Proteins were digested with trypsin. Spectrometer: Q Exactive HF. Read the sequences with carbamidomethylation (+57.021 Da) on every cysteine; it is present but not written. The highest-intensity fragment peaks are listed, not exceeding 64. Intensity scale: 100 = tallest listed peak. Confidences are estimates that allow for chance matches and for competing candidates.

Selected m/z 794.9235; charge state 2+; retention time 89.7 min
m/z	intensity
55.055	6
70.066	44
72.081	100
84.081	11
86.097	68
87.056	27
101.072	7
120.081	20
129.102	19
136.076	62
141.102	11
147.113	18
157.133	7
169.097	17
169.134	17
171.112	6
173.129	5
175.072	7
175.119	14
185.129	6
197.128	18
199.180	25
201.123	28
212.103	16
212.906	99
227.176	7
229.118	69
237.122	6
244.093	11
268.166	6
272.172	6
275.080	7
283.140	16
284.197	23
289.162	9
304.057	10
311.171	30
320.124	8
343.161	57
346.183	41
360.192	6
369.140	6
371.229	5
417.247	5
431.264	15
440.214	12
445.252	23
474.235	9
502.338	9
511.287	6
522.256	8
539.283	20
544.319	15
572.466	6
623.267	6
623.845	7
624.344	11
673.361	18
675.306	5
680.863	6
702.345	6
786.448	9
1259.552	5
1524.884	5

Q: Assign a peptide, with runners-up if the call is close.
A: VENPVYTLEVVGNR
How sure: confident
Next best: none found

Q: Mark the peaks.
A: 175.119 y1, 289.162 y2, 346.183 y3, 445.252 y4, 544.319 y5, 673.361 y6, 786.448 y7, 623.845 y11²⁺, 680.863 y12²⁺, 229.118 b2, 343.161 b3, 440.214 b4, 539.283 b5, 702.345 b6, 522.256 b5-NH3, 201.123 a2, 511.287 a5, 169.134 int PV-CO, 197.128 int PV, 212.103 int NP, 244.093 int EN, 311.171 int NPV, 360.192 int PVY, 474.235 int NPVY, 70.066 immonium P, 72.081 immonium V, 86.097 immonium L/I, 87.056 immonium N, 136.076 immonium Y, 624.344 y11²⁺ iso1

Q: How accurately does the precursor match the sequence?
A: By calculation the m/z is 794.9201, which means an error of +4.3 ppm.

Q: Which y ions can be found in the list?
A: y1, y2, y3, y4, y5, y6, y7, y11 and y12.

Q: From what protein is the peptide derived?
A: F-actin capping protein (CNAG_03967, J9VGG0), residues 309 to 322.

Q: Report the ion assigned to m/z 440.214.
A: The identity of the m/z 440.214 peak is b4: the first 4 residues (VENP), charge 1+.